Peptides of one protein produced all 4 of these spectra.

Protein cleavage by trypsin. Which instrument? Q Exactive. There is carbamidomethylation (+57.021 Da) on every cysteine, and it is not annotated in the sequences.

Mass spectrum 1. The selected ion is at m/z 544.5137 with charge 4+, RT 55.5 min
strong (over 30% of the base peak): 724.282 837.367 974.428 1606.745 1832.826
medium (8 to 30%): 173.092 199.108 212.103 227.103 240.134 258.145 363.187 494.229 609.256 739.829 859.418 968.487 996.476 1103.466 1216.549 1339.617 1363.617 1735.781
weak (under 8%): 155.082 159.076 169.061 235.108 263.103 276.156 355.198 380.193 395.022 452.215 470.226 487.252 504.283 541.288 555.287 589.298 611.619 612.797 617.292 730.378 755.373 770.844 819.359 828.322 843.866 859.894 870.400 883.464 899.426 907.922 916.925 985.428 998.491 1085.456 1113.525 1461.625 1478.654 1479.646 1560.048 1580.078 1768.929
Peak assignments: {"276.156": "y2+", "363.187": "y3+", "494.229": "y4+", "609.256": "y5+", "724.282": "y6+", "837.367": "y7+", "974.428": "y8+", "1103.466": "y9+", "1216.549": "y10+", "1363.617": "y11+", "1478.654": "y12+", "739.829": "y12++", "1606.745": "y13+", "1735.781": "y14+", "1832.826": "y15+", "916.925": "y15++", "611.619": "y15+++", "173.092": "b2+", "258.145": "y2-H2O+", "819.359": "y7-H2O+", "1085.456": "y9-H2O+", "1461.625": "y12-NH3+", "907.922": "y15-H2O++", "155.082": "b2-H2O+", "212.103": "b3-H2O+", "159.076": "internal TG", "199.108": "internal PE-CO", "227.103": "internal PE", "235.108": "internal DF-CO", "263.103": "internal DF", "355.198": "internal PEK", "380.193": "internal LEH", "470.226": "internal PEKD", "504.283": "internal KDFL", "617.292": "internal PEKDF", "730.378": "internal PEKDFL", "1479.646": "y12+ iso1"}
Candidate: ATGIPEKDFLEHLDDMSEK
How sure: 99%
Runners-up: none close

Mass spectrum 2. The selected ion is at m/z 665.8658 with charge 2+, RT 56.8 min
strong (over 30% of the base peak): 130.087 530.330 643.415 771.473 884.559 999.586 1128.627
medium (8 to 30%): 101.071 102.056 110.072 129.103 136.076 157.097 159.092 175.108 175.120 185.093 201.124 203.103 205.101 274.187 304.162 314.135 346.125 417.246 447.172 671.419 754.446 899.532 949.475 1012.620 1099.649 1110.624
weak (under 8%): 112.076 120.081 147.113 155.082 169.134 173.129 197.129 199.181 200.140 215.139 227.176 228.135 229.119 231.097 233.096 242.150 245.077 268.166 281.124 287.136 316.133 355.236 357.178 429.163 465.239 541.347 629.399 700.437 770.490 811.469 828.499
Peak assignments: {"175.120": "y1+", "304.162": "y2+", "417.246": "y3+", "530.330": "y4+", "643.415": "y5+", "771.473": "y6+", "884.559": "y7+", "999.586": "y8+", "1128.627": "y9+", "203.103": "b2+", "447.172": "b4+", "287.136": "y2-NH3+", "754.446": "y6-NH3+", "1110.624": "y9-H2O+", "185.093": "b2-H2O+", "314.135": "b3-H2O+", "429.163": "b4-H2O+", "175.108": "a2+", "199.181": "internal IL-CO", "201.124": "internal DL-CO", "227.176": "internal IL", "229.119": "internal DL", "231.097": "internal TE", "242.150": "internal LQ", "245.077": "internal ED", "346.125": "internal TED", "355.236": "internal LQI", "357.178": "internal DLQ", "101.071": "imm Q", "102.056": "imm E"}
Candidate: TTEDLQILIER
How sure: 99%
Runners-up: none close
Probably mixed in: TMTVAQALQQIK (2+, m/z 666.37): y1+ 147.113, b2+ 233.096, y5+ 629.399, y6+ 700.437, y7+ 828.499, y8+ 899.532, y10+ 1099.649

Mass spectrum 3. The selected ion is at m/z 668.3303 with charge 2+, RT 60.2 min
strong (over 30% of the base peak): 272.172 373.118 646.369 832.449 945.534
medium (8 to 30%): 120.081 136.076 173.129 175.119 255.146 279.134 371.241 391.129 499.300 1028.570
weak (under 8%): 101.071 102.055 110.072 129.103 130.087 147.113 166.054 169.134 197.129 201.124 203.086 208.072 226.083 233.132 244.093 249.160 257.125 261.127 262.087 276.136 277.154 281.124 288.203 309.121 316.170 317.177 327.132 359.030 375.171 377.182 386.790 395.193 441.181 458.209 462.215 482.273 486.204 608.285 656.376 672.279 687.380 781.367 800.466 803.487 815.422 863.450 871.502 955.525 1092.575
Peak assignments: {"175.119": "y1+", "272.172": "y2+", "371.241": "y3+", "499.300": "y4+", "646.369": "y5+", "832.449": "y6+", "945.534": "y7+", "1092.575": "y8+", "244.093": "b2+", "391.129": "b3+", "255.146": "y2-NH3+", "482.273": "y4-NH3+", "815.422": "y6-NH3+", "1028.570": "y8-CH4SO+", "226.083": "b2-H2O+", "327.132": "b3-CH4SO+", "373.118": "b3-H2O+", "486.204": "b4-H2O+", "672.279": "b5-H2O+", "102.055": "a1+", "169.134": "internal VP-CO", "197.129": "internal VP", "233.132": "internal M[Oxidation]L-CO", "261.127": "internal M[Oxidation]L", "262.087": "internal NM[Oxidation]", "276.136": "internal FQ", "375.171": "internal NM[Oxidation]L", "462.215": "internal WFQ", "101.071": "imm Q", "120.081": "imm F"}
Candidate: ENM[Oxidation]LWFQVPR
How sure: 99%
Runners-up: none close

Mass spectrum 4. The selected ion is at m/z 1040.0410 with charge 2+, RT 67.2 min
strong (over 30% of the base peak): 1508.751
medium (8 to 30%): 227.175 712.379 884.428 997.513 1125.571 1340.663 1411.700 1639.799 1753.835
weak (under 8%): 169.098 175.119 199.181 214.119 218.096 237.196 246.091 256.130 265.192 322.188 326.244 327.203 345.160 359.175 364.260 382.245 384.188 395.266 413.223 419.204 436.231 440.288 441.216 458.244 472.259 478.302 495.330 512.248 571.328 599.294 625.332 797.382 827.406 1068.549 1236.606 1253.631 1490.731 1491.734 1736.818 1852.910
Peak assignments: {"175.119": "y1+", "322.188": "y2+", "436.231": "y3+", "599.294": "y4+", "712.379": "y5+", "827.406": "y6+", "884.428": "y7+", "997.513": "y8+", "1068.549": "y9+", "1125.571": "y10+", "1253.631": "y11+", "1340.663": "y12+", "1411.700": "y13+", "1508.751": "y14+", "1639.799": "y15+", "1753.835": "y16+", "1852.910": "y17+", "227.175": "b2+", "326.244": "b3+", "440.288": "b4+", "571.328": "b5+", "419.204": "y3-NH3+", "1236.606": "y11-NH3+", "1490.731": "y14-H2O+", "1491.734": "y14-NH3+", "1736.818": "y16-NH3+", "199.181": "a2+", "169.098": "internal PA", "214.119": "internal VN", "218.096": "internal NM-CO", "246.091": "internal NM", "256.130": "internal PAS", "327.203": "internal LVN", "345.160": "internal VNM", "384.188": "internal PASQ", "458.244": "internal LVNM", "512.248": "internal PASQGA"}
Candidate: ILVNMPASQGAIGDIYNFR
How sure: 99%
Runners-up: none close

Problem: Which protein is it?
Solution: Aldehyde-alcohol dehydrogenase (adhE, A0A0B7H3C5, Treponema phagedenis).

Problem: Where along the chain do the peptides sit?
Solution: TTEDLQILIER (5-15), ILVNMPASQGAIGDIYNFR (393-411), ENMLWFQVPR (448-457), ATGIPEKDFLEHLDDMSEK (812-830).

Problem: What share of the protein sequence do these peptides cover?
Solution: 59 of 884 residues; coverage 7%.